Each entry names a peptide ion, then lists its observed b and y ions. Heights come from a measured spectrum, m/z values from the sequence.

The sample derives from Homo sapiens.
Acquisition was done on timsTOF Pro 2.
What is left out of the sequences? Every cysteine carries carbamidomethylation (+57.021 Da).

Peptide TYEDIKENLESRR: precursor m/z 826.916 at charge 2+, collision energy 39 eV
265.118:21.7 = b2,
509.188:78.3 = b4,
622.272:45.7 = b5,
660.379:100.0 = y5,
1106.536:54.3 = b9

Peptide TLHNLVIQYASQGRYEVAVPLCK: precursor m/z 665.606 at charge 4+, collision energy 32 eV
290.166:79.7 = b5 2+,
307.143:75.0 = y2,
466.241:76.6 = b4,
517.280:65.6 = y4,
579.325:34.4 = b5,
616.349:17.2 = y5,
678.393:100.0 = b6,
791.477:15.6 = b7,
870.941:90.6 = y15 2+,
937.481:54.7 = b16 2+

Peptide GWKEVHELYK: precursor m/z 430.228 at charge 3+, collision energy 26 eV
244.108:19.5 = b2,
310.176:31.6 = y2,
345.184:100.0 = y5 2+,
369.190:47.4 = b6 2+,
372.203:54.9 = b3,
394.719:26.3 = y6 2+,
423.260:40.6 = y3,
433.711:55.6 = b7 2+,
459.240:27.8 = y7 2+,
490.253:20.3 = b8 2+,
501.246:71.4 = b4,
523.287:45.9 = y8 2+,
552.303:36.8 = y4,
600.314:42.8 = b5,
689.362:7.5 = y5,
917.473:36.8 = y7

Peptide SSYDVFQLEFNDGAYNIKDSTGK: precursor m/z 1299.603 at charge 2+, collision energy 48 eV
392.214:50.0 = y4,
507.241:100.0 = y5,
552.230:82.5 = b5,
635.336:67.5 = y6,
1153.585:82.5 = y11,
1216.552:25.0 = b10,
1382.655:67.5 = y13

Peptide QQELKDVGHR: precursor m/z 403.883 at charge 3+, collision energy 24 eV
312.178:20.6 = y2,
356.198:77.6 = y6 2+,
369.199:90.7 = y3,
386.167:63.6 = b3,
412.741:49.5 = y7 2+,
468.268:29.9 = y4,
477.262:100.0 = y8 2+,
583.295:44.8 = y5,
711.390:56.1 = y6,
742.373:29.9 = b6

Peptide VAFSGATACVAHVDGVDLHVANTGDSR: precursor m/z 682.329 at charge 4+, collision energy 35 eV
262.151:85.3 = y2,
478.731:48.5 = y9 2+,
533.272:44.1 = b6,
535.247:36.8 = y5,
535.273:85.3 = y10 2+,
649.290:41.2 = y6,
670.831:14.7 = y13 2+,
720.327:47.1 = y7,
722.338:35.3 = b15 2+,
728.345:14.7 = y14 2+,
777.879:41.2 = y15 2+,
819.396:94.1 = y8,
931.461:100.0 = y18 2+,
956.454:33.8 = y9,
1011.477:30.9 = y19 2+,
1046.995:30.9 = y20 2+,
1097.519:55.9 = y21 2+,
1161.548:38.2 = y23 2+,
1205.064:47.1 = y24 2+,
1455.682:33.8 = y14

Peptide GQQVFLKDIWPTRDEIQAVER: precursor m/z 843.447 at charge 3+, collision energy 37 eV
314.146:31.0 = b3,
413.214:43.0 = b4,
458.748:57.0 = b8 2+,
560.283:19.7 = b5,
657.344:28.2 = y11 2+,
673.367:41.6 = b6,
715.410:30.3 = y6,
750.384:26.0 = y12 2+,
806.926:22.5 = y13 2+,
844.452:100.0 = y7,
864.439:43.7 = y14 2+,
916.489:33.1 = b8,
928.487:33.1 = y15 2+,
985.029:33.1 = y16 2+,
1029.573:17.6 = b9,
1058.563:81.7 = y17 2+,
1108.097:43.0 = y18 2+,
1172.126:34.5 = y19 2+,
1216.628:7.7 = y10